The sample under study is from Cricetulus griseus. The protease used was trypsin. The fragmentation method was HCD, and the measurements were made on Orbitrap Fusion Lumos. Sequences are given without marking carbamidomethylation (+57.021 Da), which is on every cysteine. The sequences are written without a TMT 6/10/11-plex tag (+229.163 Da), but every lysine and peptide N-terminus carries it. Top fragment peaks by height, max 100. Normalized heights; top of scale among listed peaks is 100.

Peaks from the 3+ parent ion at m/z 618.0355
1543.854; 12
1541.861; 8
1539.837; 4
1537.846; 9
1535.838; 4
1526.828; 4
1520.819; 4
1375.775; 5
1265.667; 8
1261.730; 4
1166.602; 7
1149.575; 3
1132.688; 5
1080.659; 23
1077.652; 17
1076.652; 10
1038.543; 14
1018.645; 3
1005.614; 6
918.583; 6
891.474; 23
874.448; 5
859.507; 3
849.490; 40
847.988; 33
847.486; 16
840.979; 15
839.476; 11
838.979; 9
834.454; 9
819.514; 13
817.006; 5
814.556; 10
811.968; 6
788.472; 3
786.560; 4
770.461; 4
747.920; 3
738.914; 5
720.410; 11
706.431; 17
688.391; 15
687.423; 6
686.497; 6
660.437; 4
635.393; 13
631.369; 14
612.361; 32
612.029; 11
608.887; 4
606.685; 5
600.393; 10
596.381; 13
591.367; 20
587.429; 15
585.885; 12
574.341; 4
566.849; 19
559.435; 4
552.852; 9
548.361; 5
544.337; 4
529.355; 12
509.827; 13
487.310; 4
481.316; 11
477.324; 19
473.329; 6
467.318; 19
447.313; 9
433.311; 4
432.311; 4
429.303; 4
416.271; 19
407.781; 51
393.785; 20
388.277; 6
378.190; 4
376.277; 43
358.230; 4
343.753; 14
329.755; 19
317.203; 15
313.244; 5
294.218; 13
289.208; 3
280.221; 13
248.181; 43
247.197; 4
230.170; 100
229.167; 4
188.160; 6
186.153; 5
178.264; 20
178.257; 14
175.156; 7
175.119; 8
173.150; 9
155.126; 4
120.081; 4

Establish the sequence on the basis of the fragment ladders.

Precursor at m/z 618.0355 and 3+, hence neutral mass 1851.085 Da.

y ladder as read from the C-terminus, with water plus a proton (19.018) as the base:
y1 376.277: +357.259 = K(+229.16)
y2 477.324: +101.047 = T
y3 591.367: +114.043 = N
y4 720.410: +129.043 = E
y5 834.454: +114.044 = N
y6 891.474: +57.020 = G
y7 1038.543: +147.069 = F
y8 1166.602: +128.059 = Q
y9 1265.667: +99.065 = V
Final y -> MH+: 586.42 = K(+229.16) with the terminal +229.16

Take a proton (1.007) as the start and read the b series from the N-terminus:
b1 587.429: +586.422 = K(+229.16) with the terminal +229.16
b2 686.497: +99.068 = V
b3 814.556: +128.059 = Q
b5 1018.645: +204.089 = maybe F + G; order not shown
b6 1132.688: +114.043 = N
b7 1261.730: +129.042 = E
b8 1375.775: +114.045 = N
Last b -> MH+ - H2O (whole peptide): 458.31 = maybe K(+229.16) + T; order not shown

For the matched peptide, KVQFGNENTK, the calculated mass is 1851.082 Da.

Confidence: 99%
Fragment matches: 376.277 = y1, 477.324 = y2, 591.367 = y3, 720.410 = y4, 834.454 = y5, 891.474 = y6, 1038.543 = y7, 1166.602 = y8, 1265.667 = y9, 587.429 = b1, 294.218 = b1^2, 686.497 = b2, 343.753 = b2^2, 814.556 = b3, 407.781 = b3^2, 481.316 = b4^2, 1018.645 = b5, 509.827 = b5^2, 1132.688 = b6, 566.849 = b6^2, 1261.730 = b7, 631.369 = b7^2, 1375.775 = b8, 688.391 = b8^2, 738.914 = b9^2, 574.341 = y3-NH3, 874.448 = y6-NH3, 1149.575 = y8-NH3, 559.435 = a1, 786.560 = a3, 612.029 = prec-H2O^3, 612.361 = prec-NH3^3, 120.081 = immonium F, 230.170 = tag ion
Looks chimeric with: SVLASTAK (2+), giving 416.271 = b2, 447.313 = y2, 529.355 = b3, 548.361 = y3, 600.393 = b4, 635.393 = y4, 687.423 = b5, 706.431 = y5, 788.472 = b6, 819.514 = y6, 859.507 = b7, 918.583 = y7